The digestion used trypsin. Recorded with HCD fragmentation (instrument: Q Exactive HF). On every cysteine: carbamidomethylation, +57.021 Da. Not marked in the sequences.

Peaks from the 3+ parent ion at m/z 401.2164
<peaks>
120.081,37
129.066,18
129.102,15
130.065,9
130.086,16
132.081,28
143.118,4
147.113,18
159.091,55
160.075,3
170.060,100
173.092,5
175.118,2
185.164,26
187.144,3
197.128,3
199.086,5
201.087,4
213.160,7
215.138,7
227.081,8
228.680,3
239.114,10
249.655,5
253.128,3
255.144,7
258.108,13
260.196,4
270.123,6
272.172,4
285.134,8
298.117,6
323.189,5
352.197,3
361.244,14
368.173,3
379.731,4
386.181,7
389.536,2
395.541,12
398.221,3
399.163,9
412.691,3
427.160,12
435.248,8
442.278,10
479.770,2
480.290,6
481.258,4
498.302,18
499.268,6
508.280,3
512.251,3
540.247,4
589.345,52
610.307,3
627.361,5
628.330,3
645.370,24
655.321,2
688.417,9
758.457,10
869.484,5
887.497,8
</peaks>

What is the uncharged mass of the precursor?
1200.627 Da, found by subtracting 1.00728 from the m/z and multiplying the difference by 3.

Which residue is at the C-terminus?
Lysine, symbol K.

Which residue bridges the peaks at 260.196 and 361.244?
Taking the difference yields 101.048, in agreement with threonine (T), residue mass 101.048.

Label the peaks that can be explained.
147.113 [y1], 260.196 [y2], 361.244 [y3], 498.302 [y4], 249.655 [y4^2], 645.370 [y5], 323.189 [y5^2], 758.457 [y6], 379.731 [y6^2], 887.497 [y7], 479.770 [y8^2], 508.280 [y9^2], 129.102 [y1-H2O], 130.086 [y1-NH3], 480.290 [y4-H2O], 627.361 [y5-H2O], 869.484 [y7-H2O], 435.248 [y7-H2O^2], 395.541 [p-NH3^3], 258.108 [GAE internal], 352.197 [HTL internal], 368.173 [FHT-H2O internal], 386.181 [FHT internal], 499.268 [IFHT internal], 120.081 [imm(F)], 159.091 [imm(W)]

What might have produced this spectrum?
1) WGAEIFHTLK (99%)

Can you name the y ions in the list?
y1, y2, y3, y4, y5, y6, y7, y8 and y9.

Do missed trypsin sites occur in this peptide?
None were missed.